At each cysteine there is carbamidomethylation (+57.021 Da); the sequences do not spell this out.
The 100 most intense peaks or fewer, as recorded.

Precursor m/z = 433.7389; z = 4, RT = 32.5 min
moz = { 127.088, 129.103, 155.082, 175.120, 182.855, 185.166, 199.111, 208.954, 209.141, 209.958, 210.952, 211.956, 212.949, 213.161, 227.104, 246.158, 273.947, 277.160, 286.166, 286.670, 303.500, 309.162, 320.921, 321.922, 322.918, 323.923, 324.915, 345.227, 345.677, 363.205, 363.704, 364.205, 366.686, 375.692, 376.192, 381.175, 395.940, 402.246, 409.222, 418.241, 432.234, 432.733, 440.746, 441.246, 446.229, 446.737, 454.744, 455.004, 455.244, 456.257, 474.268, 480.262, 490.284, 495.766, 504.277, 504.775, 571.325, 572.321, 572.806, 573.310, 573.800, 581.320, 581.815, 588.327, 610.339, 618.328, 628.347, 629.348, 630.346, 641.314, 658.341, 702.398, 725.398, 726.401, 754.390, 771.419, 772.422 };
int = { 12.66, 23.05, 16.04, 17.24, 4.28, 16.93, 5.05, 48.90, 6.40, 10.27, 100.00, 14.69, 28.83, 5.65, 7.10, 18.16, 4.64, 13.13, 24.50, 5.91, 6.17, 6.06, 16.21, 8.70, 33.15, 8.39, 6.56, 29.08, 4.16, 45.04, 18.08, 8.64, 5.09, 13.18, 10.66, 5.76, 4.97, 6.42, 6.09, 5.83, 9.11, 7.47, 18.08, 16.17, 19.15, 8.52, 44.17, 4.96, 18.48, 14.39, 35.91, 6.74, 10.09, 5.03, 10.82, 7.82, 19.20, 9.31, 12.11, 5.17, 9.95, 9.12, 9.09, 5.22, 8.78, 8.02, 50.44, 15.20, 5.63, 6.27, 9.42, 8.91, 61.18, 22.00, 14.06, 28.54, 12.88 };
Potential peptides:
1. KYHASAIHVPGPEVAR (0.99)
PTMs: none
Monoisotopic mass: 1730.9216 Da
Precursor mass error: +2.8 ppm
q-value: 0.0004
Precursor neutral mass: 1730.926 Da
Annotated peaks: PG-CO internal at 127.088, PG internal at 155.082, y_1 at 175.120, PE-CO internal at 199.111, PE internal at 227.104, y_2 at 246.158, y_5-H2O²⁺ at 277.160, y_5²⁺ at 286.166, y_5²⁺ isotope at 286.670, b_8³⁺ at 303.500, y_3 at 345.227, y_7²⁺ at 363.205, y_7²⁺ isotope at 363.704, y_7²⁺ 2nd isotope at 364.205, SAIH internal at 409.222, b_8-NH3²⁺ at 446.229, b_8²⁺ at 454.744, b_8²⁺ isotope at 455.244, y_4-H2O at 456.257, y_4 at 474.268, b_9-NH3²⁺ at 495.766, b_9²⁺ at 504.277, b_9²⁺ isotope at 504.775, y_5 at 571.325, b_11-NH3²⁺ at 572.806, b_11-NH3²⁺ isotope at 573.310, b_11²⁺ at 581.320, y_6-H2O at 610.339, y_6 at 628.347, y_6 isotope at 629.348, a_6 at 630.346, b_6-NH3 at 641.314, b_6 at 658.341, y_7 at 725.398, y_7 isotope at 726.401, b_7-NH3 at 754.390, b_7 at 771.419, b_7 isotope at 772.422

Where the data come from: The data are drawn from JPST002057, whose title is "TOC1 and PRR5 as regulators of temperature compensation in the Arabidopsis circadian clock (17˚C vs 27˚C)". The biological source of the sample is Arabidopsis thaliana. Digested with trypsin. Mass spectrometer: Orbitrap Exploris 480. Fragmentation method: HCD.